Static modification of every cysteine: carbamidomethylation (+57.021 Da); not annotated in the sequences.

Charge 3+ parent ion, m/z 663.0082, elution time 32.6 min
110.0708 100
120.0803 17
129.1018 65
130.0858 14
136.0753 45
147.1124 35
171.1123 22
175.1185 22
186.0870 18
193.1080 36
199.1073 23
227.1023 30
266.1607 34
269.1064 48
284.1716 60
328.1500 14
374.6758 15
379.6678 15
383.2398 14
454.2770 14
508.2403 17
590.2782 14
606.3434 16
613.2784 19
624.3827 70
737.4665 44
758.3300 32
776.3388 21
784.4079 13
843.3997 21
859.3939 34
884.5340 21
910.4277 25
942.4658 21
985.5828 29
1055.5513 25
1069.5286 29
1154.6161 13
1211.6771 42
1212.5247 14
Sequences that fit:
1. HMSEKYPETFIGIAVHK (99%)
Formula: C91H139N23O25S
Calculated monoisotopic mass: 1986.0033 Da
Precursor error: -0.3 ppm
Explained intensity: 74%
Bond coverage: 11 of 16
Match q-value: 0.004
Observed mass: 1986.003 Da
Order taken from the database: H1-M2, S3-K5, P7-E8, G12-I13
Annotated peaks:
110.0708 100 immonium H
120.0803 17 immonium F
129.1018 65 y(1)-H2O
130.0858 14 y(1)-NH3
136.0753 45 immonium Y
147.1124 35 y(1)
171.1123 22 IG internal
175.1185 22 unassigned
186.0870 18 unassigned
193.1080 36 unassigned
199.1073 23 PE-CO internal
227.1023 30 PE internal
266.1607 34 y(2)-H2O
269.1064 48 b(2)
284.1716 60 y(2)
328.1500 14 PET internal
374.6758 15 unassigned
379.6678 15 b(6)-H2O 2+
383.2398 14 y(3)
454.2770 14 y(4)
508.2403 17 SEKY internal
590.2782 14 unassigned
606.3434 16 y(11) 2+
613.2784 19 b(5)
624.3827 70 y(6)
737.4665 44 y(7)
758.3300 32 b(6)-H2O
776.3388 21 b(6)
784.4079 13 unassigned
843.3997 21 unassigned
859.3939 34 unassigned
884.5340 21 y(8)
910.4277 25 unassigned
942.4658 21 unassigned
985.5828 29 y(9)
1055.5513 25 unassigned
1069.5286 29 unassigned
1154.6161 13 unassigned
1211.6771 42 y(11)
1212.5247 14 unassigned

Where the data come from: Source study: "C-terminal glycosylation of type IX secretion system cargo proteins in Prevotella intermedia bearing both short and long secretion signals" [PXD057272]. Organism: Prevotella intermedia ATCC 25611 = DSM 20706. Sample conditions: strain: ATCC 25611; medium: brain-heart infusion and tryptic soy broth with hemin, vitamin K and cysteine; time: 24 h growth. Enzymatic digestion was performed using trypsin. Data acquired on Orbitrap Fusion Lumos.